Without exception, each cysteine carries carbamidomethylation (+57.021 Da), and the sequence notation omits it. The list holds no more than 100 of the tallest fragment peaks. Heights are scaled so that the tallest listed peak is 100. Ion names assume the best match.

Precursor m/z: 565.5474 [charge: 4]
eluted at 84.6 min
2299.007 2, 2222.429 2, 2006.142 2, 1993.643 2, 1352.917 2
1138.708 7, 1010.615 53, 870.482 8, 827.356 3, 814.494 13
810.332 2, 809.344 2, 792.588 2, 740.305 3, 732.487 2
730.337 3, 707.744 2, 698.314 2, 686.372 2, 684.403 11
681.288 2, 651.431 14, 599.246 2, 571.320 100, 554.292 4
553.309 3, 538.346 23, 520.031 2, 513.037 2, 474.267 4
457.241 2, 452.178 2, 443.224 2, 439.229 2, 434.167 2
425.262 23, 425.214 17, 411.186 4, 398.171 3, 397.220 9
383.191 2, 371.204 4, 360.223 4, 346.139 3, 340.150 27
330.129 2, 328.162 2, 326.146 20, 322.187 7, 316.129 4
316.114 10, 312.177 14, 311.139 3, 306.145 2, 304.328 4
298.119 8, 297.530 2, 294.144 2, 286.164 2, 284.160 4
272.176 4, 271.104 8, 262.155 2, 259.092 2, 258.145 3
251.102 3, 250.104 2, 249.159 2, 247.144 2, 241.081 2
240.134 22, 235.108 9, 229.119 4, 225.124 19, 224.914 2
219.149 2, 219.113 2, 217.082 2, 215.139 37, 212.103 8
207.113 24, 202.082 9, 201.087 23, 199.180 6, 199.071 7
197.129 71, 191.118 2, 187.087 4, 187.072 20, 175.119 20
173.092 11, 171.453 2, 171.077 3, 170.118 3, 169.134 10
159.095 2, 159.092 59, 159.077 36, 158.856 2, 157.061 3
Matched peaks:
* 175.119 = y1
* 215.139 = a2
* 225.124 = b2-H2O
* 306.145 = int SFA
* 312.177 = y2
* 316.114 = int DAE
* 330.129 = int AEE
* 340.150 = b3-H2O
* 411.186 = b4-H2O
* 425.262 = y3
* 538.346 = y4
* 651.431 = y5
* 814.494 = y6
* 1010.615 = y8
* 1138.708 = y9
Peptide: EIDAESFAEEKPVYLLLHR
Certainty: 0.90
Modifications: none | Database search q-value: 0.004 | Precursor neutral mass: 2258.160 Da
Another precursor seems to contribute: NSSYFVEWIPNNVK, charge 3, m/z 566.28; its peaks: b2 202.082, y3 360.223, b4 452.178, y4 474.267, y5 571.320, b5 599.246, y6 684.403, b6 698.314, b7 827.356, y7 870.482

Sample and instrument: Digestion of the proteins employed trypsin. Instrument | Q Exactive.